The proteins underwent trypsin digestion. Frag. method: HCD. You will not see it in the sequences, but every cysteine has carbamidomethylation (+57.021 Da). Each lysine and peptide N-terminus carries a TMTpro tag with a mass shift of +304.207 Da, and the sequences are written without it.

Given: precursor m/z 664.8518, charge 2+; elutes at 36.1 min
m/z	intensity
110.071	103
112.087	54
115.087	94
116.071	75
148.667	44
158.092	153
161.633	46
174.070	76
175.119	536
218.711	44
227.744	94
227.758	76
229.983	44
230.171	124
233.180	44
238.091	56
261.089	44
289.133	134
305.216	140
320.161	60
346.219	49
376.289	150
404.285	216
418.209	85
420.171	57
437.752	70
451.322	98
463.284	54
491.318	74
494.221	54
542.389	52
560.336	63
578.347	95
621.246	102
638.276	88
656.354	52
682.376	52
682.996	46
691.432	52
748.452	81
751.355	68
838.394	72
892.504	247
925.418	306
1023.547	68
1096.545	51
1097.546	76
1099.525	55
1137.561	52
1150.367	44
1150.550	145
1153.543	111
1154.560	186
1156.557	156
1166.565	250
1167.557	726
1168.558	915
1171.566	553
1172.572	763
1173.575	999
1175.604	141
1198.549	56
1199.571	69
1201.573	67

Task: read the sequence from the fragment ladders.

Since the precursor at m/z 664.8518 has charge 2+, its neutral mass is 1327.689 Da.

y ions, from the C-terminus, starting at water plus a proton (19.018):
y1 175.119: +156.101 = R
y(n) 494.221: +319.102 = an unread stretch
y(n) 638.276: +144.055 = a gap consistent with G + S
y(n) 751.355: +113.079 = L/I
y(n) 838.394: +87.039 = S
y(n) 925.418: +87.024 = S
Intact peptide (MH+) less the final y ion: 403.28 = V with the terminal +304.21

Beginning at a proton (1.007), read the b ions from the N-terminus:
b1 404.285: +403.278 = V with the terminal +304.21
b2 491.318: +87.033 = S
b3 578.347: +87.029 = S
b4 691.432: +113.085 = L/I
b5 748.452: +57.020 = G
b7 892.504: +144.052 = a gap consistent with G + S
b8 1023.547: +131.043 = M
Step from the last b ion to MH+ less water: 287.14 = a gap consistent with M + R, or T + W

Given the precursor mass, the b ion at 748.452 and the y ion at 494.221 break bonds that are 87.03 apart: S
Given the precursor mass, the b ion at 892.504 and the y ion at 494.221 break bonds that are 57.02 apart: G
Given the precursor mass, the b ion at 1023.547 and the y ion at 175.119 break bonds that are 131.04 apart: M

Match: VSSLGSGMMR, calculated mass 1327.691 Da. These steps cannot tell L from I.

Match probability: 99%
Annotated peaks: 175.119 (y1) | 925.418 (y9) | 892.504 (b7) | 404.285 (b1) | 158.092 (y1-NH3) | 376.289 (a1) | 305.216 (tag ion) | 289.133 (y2-NH3) | 621.246 (y6-NH3) | 578.347 (b3) | 638.276 (y6) | 748.452 (b5) | 491.318 (b2) | 838.394 (y8) | 1023.547 (b8) | 751.355 (y7) | 560.336 (b3-H2O) | 420.171 (y3-NH3) | 494.221 (y4) | 112.087 (R-NH3 immonium) | 691.432 (b4)